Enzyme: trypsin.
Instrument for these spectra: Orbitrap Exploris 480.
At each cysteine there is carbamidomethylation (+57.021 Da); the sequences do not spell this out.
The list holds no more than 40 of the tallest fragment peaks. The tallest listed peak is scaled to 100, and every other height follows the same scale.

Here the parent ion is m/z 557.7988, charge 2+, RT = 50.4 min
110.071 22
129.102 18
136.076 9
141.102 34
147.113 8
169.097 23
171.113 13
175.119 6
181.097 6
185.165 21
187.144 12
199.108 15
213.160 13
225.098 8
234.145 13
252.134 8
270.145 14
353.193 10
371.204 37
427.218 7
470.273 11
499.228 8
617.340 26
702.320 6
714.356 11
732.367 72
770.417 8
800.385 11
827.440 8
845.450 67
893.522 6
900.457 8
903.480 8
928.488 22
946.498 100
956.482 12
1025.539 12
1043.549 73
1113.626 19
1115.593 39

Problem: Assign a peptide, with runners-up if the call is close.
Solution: APTIDFVHSK
Match confidence: 0.99

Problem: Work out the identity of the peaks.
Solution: y8 946.50 | y9 1043.55 | y6 732.37 | y7 845.45 | y3 371.20 | a2 141.10 | y5 617.34 | b2 169.10 | Imm-H 110.07 | y8-H2O 928.49 | y1-H2O 129.10 | int(PT) 199.11 | b3 270.15 | y2 234.15 | int(PT-CO) 171.11 | y9-H2O 1025.54 | y6-H2O 714.36 | y4 470.27 | y3-H2O 353.19 | int(DFVH) 499.23 | y1 147.11 | int(HS) 225.10 | b3-H2O 252.13 | y7-H2O 827.44 | int(PTID) 427.22 | int(PT-H2O) 181.10